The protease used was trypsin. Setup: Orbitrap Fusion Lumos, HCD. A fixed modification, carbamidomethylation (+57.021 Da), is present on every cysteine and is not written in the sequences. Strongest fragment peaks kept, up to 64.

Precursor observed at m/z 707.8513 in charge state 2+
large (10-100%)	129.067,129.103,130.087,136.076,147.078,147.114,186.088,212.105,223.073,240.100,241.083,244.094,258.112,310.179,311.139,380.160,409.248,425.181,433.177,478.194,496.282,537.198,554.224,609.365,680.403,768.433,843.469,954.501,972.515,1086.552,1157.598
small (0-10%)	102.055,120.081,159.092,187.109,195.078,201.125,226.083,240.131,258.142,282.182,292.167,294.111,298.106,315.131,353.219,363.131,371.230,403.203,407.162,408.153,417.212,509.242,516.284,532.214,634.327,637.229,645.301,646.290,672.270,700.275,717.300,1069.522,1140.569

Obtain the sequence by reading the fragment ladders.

The precursor ion (m/z 707.8513, charge 2+) has a neutral mass of 1413.688 Da.

Reading from the C-terminal end, the y series starts at water plus a proton (19.018):
y1 147.114: +128.096 = K
y2 310.179: +163.065 = Y
y3 409.248: +99.069 = V
y4 496.282: +87.034 = S
y5 609.365: +113.083 = L/I
y6 680.403: +71.038 = A
y7 843.469: +163.066 = Y
y8 972.515: +129.046 = E
y9 1086.552: +114.037 = N
y10 1157.598: +71.046 = A
End of the y ladder to MH+: 257.10 = tentatively A + W, or C(+57.02) + P, or E + Q, order unknown

These steps get as far as {257.10}ANEYALSVYK, leaving the gaps open. L is written for L/I.

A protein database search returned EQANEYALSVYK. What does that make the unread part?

EQ weighs 257.101, for the gap of 257.10.
Total: 1413.678 Da calculated, 1413.688 Da from the precursor.

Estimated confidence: 99%
Annotation: 102.055 [a1+] | 129.103 [y1-H2O+] | 130.087 [y1-NH3+] | 136.076 [immonium Y] | 147.114 [y1+] | 186.088 [internal AN] | 187.109 [internal SV] | 201.125 [internal LS] | 226.083 [internal NE-H2O] | 240.100 [b2-H2O+] | 241.083 [b2-NH3+] | 244.094 [internal NE] | 258.112 [b2+] | 292.167 [y2-H2O+] | 310.179 [y2+] | 311.139 [b3-H2O+] | 315.131 [internal ANE] | 371.230 [internal ALSV] | 407.162 [internal NEY] | 409.248 [y3+] | 425.181 [b4-H2O+] | 478.194 [internal ANEY] | 496.282 [y4+] | 554.224 [b5-H2O+] | 609.365 [y5+] | 634.327 [y11-H2O++] | 680.403 [y6+] | 717.300 [b6-H2O+] | 843.469 [y7+] | 954.501 [y8-H2O+] | 972.515 [y8+] | 1069.522 [y9-NH3+] | 1086.552 [y9+] | 1140.569 [y10-NH3+] | 1157.598 [y10+]